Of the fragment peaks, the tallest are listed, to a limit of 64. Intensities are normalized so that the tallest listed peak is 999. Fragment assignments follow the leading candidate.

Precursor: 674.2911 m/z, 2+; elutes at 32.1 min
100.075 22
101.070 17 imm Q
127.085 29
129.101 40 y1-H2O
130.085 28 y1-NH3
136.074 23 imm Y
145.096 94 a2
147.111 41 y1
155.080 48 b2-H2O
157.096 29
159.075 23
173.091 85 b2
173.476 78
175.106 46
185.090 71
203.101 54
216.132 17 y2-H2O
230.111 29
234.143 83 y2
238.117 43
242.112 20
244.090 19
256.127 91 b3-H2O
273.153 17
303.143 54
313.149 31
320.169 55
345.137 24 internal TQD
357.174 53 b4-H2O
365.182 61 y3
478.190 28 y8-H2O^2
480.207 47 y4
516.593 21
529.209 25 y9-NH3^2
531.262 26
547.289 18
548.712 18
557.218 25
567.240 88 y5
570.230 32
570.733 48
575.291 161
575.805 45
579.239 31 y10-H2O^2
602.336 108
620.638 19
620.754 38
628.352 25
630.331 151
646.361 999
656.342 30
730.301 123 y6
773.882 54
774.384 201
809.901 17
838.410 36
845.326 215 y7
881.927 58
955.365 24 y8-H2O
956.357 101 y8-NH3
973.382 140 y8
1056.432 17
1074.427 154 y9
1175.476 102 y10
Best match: ATTTQDYSDMSK 99%
Calculated mass: 1346.5660 Da
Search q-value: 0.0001
Neutral mass: 1346.568 Da
Order taken from the database: A1-T2

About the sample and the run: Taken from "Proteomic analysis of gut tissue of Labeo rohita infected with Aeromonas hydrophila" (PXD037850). The sample derives from Labeo rohita. Sample details: material: intestine tissue; treatment: vehicle (PBS injection); time: 48 hours post infection. The proteins had been digested by trypsin. Acquired on Orbitrap Fusion with HCD.